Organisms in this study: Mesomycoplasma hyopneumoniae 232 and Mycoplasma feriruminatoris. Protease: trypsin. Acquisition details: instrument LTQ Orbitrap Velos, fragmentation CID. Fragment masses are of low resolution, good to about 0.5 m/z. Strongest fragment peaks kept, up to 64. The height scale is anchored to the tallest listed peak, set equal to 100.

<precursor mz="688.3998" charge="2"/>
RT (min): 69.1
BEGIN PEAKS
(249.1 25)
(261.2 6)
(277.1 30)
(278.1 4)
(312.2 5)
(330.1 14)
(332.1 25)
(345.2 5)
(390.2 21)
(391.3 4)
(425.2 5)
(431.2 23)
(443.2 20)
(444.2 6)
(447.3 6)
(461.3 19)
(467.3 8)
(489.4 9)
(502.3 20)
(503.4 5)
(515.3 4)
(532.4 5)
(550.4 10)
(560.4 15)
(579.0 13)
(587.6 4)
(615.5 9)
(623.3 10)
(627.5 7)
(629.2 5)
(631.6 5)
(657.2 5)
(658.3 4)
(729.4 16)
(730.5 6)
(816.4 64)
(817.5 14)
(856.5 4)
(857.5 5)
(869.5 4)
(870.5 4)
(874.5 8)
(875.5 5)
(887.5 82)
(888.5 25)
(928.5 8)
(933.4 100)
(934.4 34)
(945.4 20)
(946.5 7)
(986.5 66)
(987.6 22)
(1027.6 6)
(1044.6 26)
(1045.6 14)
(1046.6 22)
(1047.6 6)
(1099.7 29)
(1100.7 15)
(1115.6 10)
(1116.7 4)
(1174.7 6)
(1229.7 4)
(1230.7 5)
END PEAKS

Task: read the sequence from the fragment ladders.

The precursor at m/z 688.3998 with charge 2+ has a neutral mass of 1374.785 Da.

From a start of water plus a proton (19.018), the y ions read from the C-terminal end:
y2 261.2: +242.2 = a gap that fits E + L/I, or K/Q + N (order open)
y3 332.1: +70.9 = A
y4 431.2: +99.1 = V
y5 502.3: +71.1 = A
y6 615.5: +113.2 = L/I
y7 729.4: +113.9 = N
y8 816.4: +87.0 = S
y9 887.5: +71.1 = A
y10 986.5: +99.0 = V
y11 1099.7: +113.2 = L/I
Delta mass, final y ion to intact peptide (MH+): 276.1 = a gap that fits E + F, or E + M(+15.99), or L/I + Y (order open)

b series from the N-terminal end, starting value H+ (1.007):
b2 277.1: +276.1 = a gap that fits E + F, or E + M(+15.99), or L/I + Y (order open)
b3 390.2: +113.1 = L/I
b4 489.4: +99.2 = V
b5 560.4: +71.0 = A
b(n) 874.5: +314.1 = a gap that fits K/Q + W (order open)
b(n) 945.4: +70.9 = A
b(n) 1044.6: +99.2 = V
b(n) 1115.6: +71.0 = A
b(n) 1229.7: +114.1 = N
From the last b ion to the whole peptide (MH+, less water): 128.1 = K/Q

Sequence with mass gaps: [276.1]LVASNLAVAN(K/Q). Mass does not tell L from I, so L stands for either.

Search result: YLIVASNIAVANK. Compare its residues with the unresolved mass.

Gap 276.1 -> YL (276.147)
The whole peptide comes to 1374.787 Da, against 1374.785 measured.

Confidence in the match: 0.99
Peak labels: 261.2 is y2, 332.1 is y3, 431.2 is y4, 502.3 is y5, 615.5 is y6, 729.4 is y7, 816.4 is y8, 887.5 is y9, 986.5 is y10, 1099.7 is y11, 550.4 is y11++, 277.1 is b2, 390.2 is b3, 489.4 is b4, 560.4 is b5, 874.5 is b8, 945.4 is b9, 1044.6 is b10, 1115.6 is b11, 1229.7 is b12, 869.5 is y9-H2O, 856.5 is b8-H2O, 857.5 is b8-NH3, 928.5 is b9-NH3, 1027.6 is b10-NH3, 249.1 is a2, 461.3 is a4, 532.4 is a5, 391.3 is b3 13C, 503.4 is y5 13C, 730.5 is y7 13C, 817.5 is y8 13C, 875.5 is b8 13C, 888.5 is y9 13C, 946.5 is b9 13C, 987.6 is y10 13C, 1045.6 is b10 13C, 1100.7 is y11 13C, 1116.7 is b11 13C